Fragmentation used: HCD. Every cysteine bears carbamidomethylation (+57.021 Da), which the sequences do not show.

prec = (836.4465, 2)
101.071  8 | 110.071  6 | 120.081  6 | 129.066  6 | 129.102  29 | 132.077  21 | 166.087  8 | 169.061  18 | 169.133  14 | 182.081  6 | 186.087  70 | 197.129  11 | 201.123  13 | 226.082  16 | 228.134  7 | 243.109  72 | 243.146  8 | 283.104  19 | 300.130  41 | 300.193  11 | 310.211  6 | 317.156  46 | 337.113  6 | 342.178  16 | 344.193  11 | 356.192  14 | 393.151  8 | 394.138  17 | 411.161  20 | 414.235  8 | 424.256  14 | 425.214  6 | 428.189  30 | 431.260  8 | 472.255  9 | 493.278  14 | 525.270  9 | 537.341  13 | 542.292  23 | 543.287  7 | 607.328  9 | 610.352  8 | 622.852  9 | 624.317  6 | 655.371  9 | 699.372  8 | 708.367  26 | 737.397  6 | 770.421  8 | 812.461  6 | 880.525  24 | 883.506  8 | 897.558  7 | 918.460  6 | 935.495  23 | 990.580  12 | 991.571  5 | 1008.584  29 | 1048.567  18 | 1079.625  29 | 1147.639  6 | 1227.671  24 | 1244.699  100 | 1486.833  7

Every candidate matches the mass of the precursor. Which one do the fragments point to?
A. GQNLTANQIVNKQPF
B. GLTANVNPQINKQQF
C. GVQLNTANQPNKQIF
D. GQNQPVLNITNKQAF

D - GQNQPVLNITNKQAF. Matched b and y ions per candidate: 3 for A, 1 for B, 1 for C and 14 for D.

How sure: very strong
Interpreted peaks:
mz,ion
1244.70,y11
243.11,internal-QN
186.09,b2
300.13,b3
428.19,b4
708.37,y6
1227.67,y11-NH3
935.50,y8
411.16,b4-NH3
283.10,b3-NH3
1048.57,y9
169.06,b2-NH3
424.26,internal-PVLN
493.28,y4
169.13,internal-PV-CO
537.34,internal-PVLNI
197.13,internal-PV
344.19,internal-TNK
607.33,y5
622.85,y11²⁺
472.26,internal-TNKQ
166.09,y1
243.15,internal-NK
101.07,immonium Q
228.13,internal-LN
624.32,b6
737.40,b7
120.08,immonium F
918.46,y8-NH3
310.21,internal-PVL
1147.64,y10